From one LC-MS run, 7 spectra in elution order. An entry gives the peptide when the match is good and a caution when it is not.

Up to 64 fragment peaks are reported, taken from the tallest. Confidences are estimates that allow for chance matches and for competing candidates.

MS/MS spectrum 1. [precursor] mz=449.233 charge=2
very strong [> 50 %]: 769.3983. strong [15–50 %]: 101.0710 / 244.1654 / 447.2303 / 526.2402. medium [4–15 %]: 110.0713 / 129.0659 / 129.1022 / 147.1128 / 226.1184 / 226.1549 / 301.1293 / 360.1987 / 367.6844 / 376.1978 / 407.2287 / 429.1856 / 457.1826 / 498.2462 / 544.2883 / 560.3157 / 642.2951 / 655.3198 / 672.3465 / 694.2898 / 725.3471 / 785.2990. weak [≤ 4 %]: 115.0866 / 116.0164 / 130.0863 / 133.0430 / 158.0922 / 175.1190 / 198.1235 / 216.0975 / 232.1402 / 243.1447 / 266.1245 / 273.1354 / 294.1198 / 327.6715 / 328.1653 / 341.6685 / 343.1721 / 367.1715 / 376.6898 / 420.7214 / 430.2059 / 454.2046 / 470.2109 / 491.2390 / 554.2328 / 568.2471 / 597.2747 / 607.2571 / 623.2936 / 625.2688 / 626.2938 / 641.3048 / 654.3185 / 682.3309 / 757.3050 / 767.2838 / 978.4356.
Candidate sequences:
1) GAPQHYPK [0.99]
Ions assigned: 101.0710 a2+, 110.0713 imm. H, 129.0659 b2+, 129.1022 y1-H2O+, 130.0863 y1-NH3+, 147.1128 y1+, 198.1235 a3+, 226.1184 b3+, 226.1549 y2-H2O+, 244.1654 y2+, 266.1245 QH internal, 273.1354 HY-CO internal, 301.1293 HY internal, 328.1653 y5-NH3++, 367.1715 b7-H2O++, 376.6898 y6-NH3++, 407.2287 y3+, 420.7214 y7++, 429.1856 QHY internal, 491.2390 b5+, 526.2402 PQHY internal, 544.2883 y4+, 623.2936 PQHYP internal, 655.3198 y5-NH3+, 672.3465 y5+, 769.3983 y6+

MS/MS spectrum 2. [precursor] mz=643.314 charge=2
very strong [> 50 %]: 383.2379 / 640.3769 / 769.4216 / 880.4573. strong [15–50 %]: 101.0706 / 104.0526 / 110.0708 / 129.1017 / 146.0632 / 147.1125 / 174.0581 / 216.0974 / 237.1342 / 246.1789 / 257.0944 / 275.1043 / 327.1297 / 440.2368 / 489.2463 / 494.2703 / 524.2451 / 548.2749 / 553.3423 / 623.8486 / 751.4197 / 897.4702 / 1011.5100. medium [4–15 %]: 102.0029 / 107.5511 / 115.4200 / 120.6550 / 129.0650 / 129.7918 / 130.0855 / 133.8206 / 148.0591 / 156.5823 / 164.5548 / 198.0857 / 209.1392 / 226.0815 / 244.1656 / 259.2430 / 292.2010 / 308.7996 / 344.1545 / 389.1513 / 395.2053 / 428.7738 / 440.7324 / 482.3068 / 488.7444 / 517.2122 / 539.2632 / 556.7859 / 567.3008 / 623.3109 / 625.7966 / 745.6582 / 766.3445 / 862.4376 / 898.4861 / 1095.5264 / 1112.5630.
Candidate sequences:
1) (ac)-MTNQESAVHVK [0.99]
Ions assigned: 101.0706 imm. Q, 104.0526 imm. M, 110.0708 imm. H, 129.1017 y1-H2O+, 130.0855 y1-NH3+, 146.0632 a1+, 147.1125 y1+, 174.0581 b1+, 198.0857 TN-H2O internal, 209.1392 VH-CO internal, 216.0974 TN internal, 237.1342 VH internal, 246.1789 y2+, 257.0944 b2-H2O+, 275.1043 b2+, 344.1545 TNQ internal, 383.2379 y3+, 389.1513 b3+, 395.2053 SAVH internal, 440.2368 y8-H2O++, 440.7324 y8-NH3++, 482.3068 y4+, 517.2122 b4+, 548.2749 y10-NH3++, 553.3423 y5+, 556.7859 y10++, 640.3769 y6+, 751.4197 y7-H2O+, 769.4216 y7+, 880.4573 y8-NH3+, 897.4702 y8+, 1011.5100 y9+, 1095.5264 y10-NH3+, 1112.5630 y10+

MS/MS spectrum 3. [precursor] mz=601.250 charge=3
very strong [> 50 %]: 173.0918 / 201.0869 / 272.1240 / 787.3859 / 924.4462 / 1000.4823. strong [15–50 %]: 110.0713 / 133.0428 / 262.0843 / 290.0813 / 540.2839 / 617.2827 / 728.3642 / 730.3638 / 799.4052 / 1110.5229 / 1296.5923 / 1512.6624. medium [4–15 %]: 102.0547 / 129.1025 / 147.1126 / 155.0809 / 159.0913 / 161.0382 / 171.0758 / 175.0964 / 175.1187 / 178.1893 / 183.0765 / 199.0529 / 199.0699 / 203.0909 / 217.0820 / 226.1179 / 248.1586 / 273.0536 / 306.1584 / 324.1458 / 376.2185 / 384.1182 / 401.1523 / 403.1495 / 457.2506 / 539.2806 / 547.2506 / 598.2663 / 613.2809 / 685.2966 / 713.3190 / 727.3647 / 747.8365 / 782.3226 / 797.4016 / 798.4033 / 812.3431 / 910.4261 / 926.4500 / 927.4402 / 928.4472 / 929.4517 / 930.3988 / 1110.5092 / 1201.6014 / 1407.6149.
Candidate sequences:
1) C(cam)ESEADWHGLC(cam)GPQR [0.99]
Ions assigned: 102.0547 imm. E, 110.0713 imm. H, 133.0428 a1+, 155.0809 GP internal, 159.0913 imm. W, 173.0918 EA-CO internal, 175.1187 y1+, 183.0765 EA-H2O internal, 199.0699 ES-H2O internal, 201.0869 EA internal, 217.0820 ES internal, 226.1179 PQ internal, 262.0843 a2+, 290.0813 b2+, 324.1458 WH internal, 457.2506 y4+, 547.2506 y9-NH3++, 613.2809 y10++, 617.2827 y5+, 713.3190 y12++, 730.3638 y6+, 747.8365 y13-H2O++, 787.3859 y7+, 812.3431 y14-H2O++, 924.4462 y8+, 1110.5229 y9+, 1296.5923 y11+, 1407.6149 y12-H2O+, 1512.6624 y13+

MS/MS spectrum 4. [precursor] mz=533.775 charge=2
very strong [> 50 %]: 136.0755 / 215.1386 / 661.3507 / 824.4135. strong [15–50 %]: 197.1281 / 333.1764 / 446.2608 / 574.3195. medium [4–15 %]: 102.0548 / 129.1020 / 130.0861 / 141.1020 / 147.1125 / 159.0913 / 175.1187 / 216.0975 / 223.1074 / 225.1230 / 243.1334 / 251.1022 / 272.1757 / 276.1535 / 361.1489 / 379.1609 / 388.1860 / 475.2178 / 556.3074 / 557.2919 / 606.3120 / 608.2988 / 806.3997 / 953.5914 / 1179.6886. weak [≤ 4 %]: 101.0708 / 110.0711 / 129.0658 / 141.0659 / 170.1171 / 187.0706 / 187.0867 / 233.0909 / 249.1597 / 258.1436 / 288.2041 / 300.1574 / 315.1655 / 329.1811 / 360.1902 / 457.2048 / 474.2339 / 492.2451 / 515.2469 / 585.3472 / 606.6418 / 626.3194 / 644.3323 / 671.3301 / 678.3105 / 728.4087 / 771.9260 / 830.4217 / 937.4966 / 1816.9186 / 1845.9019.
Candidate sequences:
1) ELYSQLGEK [0.99]
Ions assigned: 101.0708 imm. Q, 102.0548 a1+, 129.1020 y1-H2O+, 130.0861 y1-NH3+, 136.0755 imm. Y, 147.1125 y1+, 187.0706 GE internal, 215.1386 a2+, 216.0975 SQ internal, 223.1074 YS-CO internal, 225.1230 b2-H2O+, 233.0909 YS-H2O internal, 243.1334 b2+, 251.1022 YS internal, 258.1436 y2-H2O+, 276.1535 y2+, 300.1574 LGE internal, 315.1655 y3-H2O+, 329.1811 SQL internal, 333.1764 y3+, 361.1489 YSQ-H2O internal, 379.1609 YSQ internal, 388.1860 b3-H2O+, 446.2608 y4+, 475.2178 b4-H2O+, 492.2451 LYSQ internal, 556.3074 y5-H2O+, 557.2919 y5-NH3+, 574.3195 y5+, 661.3507 y6+, 806.3997 y7-H2O+, 824.4135 y7+, 937.4966 y8+

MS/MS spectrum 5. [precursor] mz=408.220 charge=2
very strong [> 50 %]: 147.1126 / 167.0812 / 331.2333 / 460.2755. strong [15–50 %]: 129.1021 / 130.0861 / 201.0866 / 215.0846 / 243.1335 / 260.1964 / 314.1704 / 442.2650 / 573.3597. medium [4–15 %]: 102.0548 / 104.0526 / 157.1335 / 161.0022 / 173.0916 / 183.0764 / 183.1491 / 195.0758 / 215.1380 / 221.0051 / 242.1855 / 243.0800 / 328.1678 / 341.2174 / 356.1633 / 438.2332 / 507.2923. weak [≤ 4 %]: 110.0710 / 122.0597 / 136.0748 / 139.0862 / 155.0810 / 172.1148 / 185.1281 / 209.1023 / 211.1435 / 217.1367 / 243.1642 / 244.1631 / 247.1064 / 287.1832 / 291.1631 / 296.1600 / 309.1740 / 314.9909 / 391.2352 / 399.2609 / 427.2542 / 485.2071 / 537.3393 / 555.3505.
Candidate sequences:
1) (pyro)-QMLAELK [0.40]
2) (pyro)-QMIAELK [0.40]
3) (pyro)-QMLEALK [0.10]
Ions assigned under the best match: 102.0548 imm. E, 104.0526 imm. M, 129.1021 y1-H2O+, 130.0861 y1-NH3+, 147.1126 y1+, 157.1335 LA-CO internal, 173.0916 AE-CO internal, 183.0764 AE-H2O internal, 185.1281 LA internal, 201.0866 AE internal, 215.0846 a2+, 215.1380 EL-CO internal, 242.1855 y2-H2O+, 243.0800 b2+, 243.1335 EL internal, 260.1964 y2+, 287.1832 y5++, 296.1600 LAE-H2O internal, 314.1704 LAE internal, 328.1678 a3+, 356.1633 b3+, 427.2542 LAEL internal, 442.2650 y4-H2O+, 460.2755 y4+, 555.3505 y5-H2O+, 573.3597 y5+

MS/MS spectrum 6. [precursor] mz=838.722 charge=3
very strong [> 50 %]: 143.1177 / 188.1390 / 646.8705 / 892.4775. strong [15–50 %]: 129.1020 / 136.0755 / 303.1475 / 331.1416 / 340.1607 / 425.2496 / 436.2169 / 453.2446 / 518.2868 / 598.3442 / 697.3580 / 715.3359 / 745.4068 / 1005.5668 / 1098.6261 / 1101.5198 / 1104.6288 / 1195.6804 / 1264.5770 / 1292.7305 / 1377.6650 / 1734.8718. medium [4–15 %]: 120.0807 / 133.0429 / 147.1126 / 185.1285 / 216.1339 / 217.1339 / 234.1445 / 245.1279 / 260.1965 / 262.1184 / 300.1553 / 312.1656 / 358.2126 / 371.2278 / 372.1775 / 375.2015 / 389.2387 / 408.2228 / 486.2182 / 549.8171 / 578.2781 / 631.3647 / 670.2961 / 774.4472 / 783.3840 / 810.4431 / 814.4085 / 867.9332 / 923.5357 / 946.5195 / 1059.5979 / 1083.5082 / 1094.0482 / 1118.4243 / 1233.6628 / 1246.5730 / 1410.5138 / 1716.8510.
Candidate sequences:
1) SKDEEADNDNYEVLFNLEELK [0.99]
Ions assigned: 120.0807 imm. F, 129.1020 y1-H2O+, 136.0755 imm. Y, 147.1126 y1+, 188.1390 a2+, 216.1339 b2+, 260.1965 y2+, 371.2278 y3-H2O+, 372.1775 LEE internal, 375.2015 LFN internal, 389.2387 y3+, 486.2182 NLEE internal, 518.2868 y4+, 631.3647 y5+, 745.4068 y6+, 892.4775 y7+, 1005.5668 y8+, 1104.6288 y9+, 1118.4243 b10+, 1233.6628 y10+, 1410.5138 b12+

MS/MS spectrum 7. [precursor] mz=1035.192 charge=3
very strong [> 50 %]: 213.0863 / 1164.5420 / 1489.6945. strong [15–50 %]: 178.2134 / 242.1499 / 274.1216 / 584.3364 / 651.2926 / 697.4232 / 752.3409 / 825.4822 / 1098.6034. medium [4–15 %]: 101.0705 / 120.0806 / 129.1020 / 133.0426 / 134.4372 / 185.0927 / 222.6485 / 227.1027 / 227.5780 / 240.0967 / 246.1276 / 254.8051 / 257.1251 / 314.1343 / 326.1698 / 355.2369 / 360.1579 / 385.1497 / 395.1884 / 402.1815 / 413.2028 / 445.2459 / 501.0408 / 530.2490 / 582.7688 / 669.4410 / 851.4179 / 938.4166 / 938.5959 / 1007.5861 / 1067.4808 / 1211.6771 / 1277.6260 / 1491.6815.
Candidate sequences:
1) KDVQLLQLC(cam)LQQFPDIPESVTC(cam)AC(cam)LK [0.90]
Ions assigned: 101.0705 imm. Q, 120.0806 imm. F, 129.1020 y1-H2O+, 133.0426 imm. C(cam), 185.0927 PD-CO internal, 213.0863 PD internal, 227.1027 b2-NH3+, 242.1499 QL internal, 246.1276 LC(cam)-CO internal, 257.1251 QQ internal, 274.1216 LC(cam) internal, 314.1343 PES internal, 326.1698 b3-NH3+, 402.1815 QLC(cam) internal, 413.2028 PESV internal, 582.7688 y10++, 584.3364 b5+, 651.2926 y5+, 697.4232 b6+, 752.3409 y6+, 825.4822 b7+, 851.4179 y7+, 938.4166 y16-NH3++, 1067.4808 y9+, 1098.6034 b9+, 1164.5420 y10+, 1211.6771 b10+, 1277.6260 y11+, 1489.6945 y13+

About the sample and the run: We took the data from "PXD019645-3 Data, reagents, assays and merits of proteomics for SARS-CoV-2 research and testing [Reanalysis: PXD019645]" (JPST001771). Sample conditions: material: cells. Digestion was done with trypsin. MS used: Orbitrap Fusion Lumos.